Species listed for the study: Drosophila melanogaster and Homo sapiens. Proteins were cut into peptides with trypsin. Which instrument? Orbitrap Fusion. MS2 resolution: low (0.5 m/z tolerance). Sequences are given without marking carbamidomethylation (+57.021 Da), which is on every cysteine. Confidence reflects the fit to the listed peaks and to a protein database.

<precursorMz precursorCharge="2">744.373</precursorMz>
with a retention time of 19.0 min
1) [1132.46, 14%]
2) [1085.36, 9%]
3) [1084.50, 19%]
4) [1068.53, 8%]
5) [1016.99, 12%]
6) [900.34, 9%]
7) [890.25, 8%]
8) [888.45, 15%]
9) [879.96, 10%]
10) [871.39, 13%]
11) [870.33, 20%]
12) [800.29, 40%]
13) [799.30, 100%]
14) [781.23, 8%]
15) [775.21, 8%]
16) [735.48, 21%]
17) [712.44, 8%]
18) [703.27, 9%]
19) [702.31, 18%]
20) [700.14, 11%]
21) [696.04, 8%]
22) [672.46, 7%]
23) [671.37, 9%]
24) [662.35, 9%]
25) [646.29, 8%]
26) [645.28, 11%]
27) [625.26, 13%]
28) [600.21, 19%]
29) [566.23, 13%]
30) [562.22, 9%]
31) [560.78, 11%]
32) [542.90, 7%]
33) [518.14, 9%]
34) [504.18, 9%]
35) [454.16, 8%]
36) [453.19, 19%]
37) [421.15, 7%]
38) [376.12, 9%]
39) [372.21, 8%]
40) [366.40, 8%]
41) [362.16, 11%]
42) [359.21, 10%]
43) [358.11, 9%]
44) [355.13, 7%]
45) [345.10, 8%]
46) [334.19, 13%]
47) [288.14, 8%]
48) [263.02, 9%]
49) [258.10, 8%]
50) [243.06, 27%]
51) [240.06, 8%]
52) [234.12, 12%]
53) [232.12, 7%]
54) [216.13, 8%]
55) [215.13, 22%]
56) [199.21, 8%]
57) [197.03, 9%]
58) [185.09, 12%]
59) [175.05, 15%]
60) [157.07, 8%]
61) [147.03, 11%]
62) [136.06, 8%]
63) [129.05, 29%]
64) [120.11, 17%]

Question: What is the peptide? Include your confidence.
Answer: ELLDM(ox)APGPSVQSK
Conf.: confident, 99%

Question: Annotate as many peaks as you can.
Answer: 147.03 is y1; 234.12 is y2; 362.16 is y3; 645.28 is y6; 702.31 is y7; 799.30 is y8; 870.33 is y9; 1132.46 is y11; 243.06 is b2; 129.05 is y1-H2O; 345.10 is y3-NH3; 453.19 is b4-H2O; 600.21 is b5-H2O; 215.13 is a2; 735.48 is p-H2O++; 703.27 is y7 13C; 800.29 is y8 13C; 871.39 is y9 13C